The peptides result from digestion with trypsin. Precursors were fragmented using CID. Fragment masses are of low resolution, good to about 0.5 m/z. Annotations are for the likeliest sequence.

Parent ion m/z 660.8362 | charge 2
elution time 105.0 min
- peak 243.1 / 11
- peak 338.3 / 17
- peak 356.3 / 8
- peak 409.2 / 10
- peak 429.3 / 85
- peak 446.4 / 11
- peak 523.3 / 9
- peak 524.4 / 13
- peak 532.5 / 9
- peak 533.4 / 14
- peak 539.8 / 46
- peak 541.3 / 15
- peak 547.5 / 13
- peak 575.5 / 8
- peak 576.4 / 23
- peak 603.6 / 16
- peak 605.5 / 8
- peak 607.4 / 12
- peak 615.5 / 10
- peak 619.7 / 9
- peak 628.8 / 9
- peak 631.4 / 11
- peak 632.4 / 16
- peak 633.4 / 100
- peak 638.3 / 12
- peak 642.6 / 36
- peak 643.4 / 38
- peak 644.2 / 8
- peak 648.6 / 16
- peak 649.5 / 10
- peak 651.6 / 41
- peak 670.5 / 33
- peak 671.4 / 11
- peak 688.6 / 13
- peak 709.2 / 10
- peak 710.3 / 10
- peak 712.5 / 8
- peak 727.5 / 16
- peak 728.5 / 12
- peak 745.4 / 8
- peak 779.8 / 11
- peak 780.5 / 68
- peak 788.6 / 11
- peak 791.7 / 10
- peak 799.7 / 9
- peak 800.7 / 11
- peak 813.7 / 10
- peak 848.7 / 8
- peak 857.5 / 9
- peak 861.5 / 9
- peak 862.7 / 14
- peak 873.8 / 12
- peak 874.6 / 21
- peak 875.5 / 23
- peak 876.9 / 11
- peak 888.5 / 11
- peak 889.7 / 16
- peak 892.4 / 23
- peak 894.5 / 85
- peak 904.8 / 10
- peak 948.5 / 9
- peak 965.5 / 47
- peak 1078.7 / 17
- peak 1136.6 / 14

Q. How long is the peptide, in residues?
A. 11 residues.

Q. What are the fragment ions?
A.
b2	243.1
b3-H2O	338.3
b3	356.3
y3	429.3
b5-H2O	523.3
b5-NH3	524.4
y9++	539.8
b5	541.3
y4	576.4
y5	633.4
parent-H2O++	651.6
b6-H2O	670.5
b6	688.6
b7-H2O	727.5
b7	745.4
y6	780.5
b8-H2O	874.6
b8-NH3	875.5
y7	894.5
y8-NH3	948.5
y8	965.5
y9	1078.7
b10	1136.6

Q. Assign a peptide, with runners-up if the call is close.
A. {"ELLANFGM[+15.9949]PFR[+10.0083]": "confident"}

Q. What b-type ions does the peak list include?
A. b2, b3, b5, b6, b7 and b10.

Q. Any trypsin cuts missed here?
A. Missed sites: 0.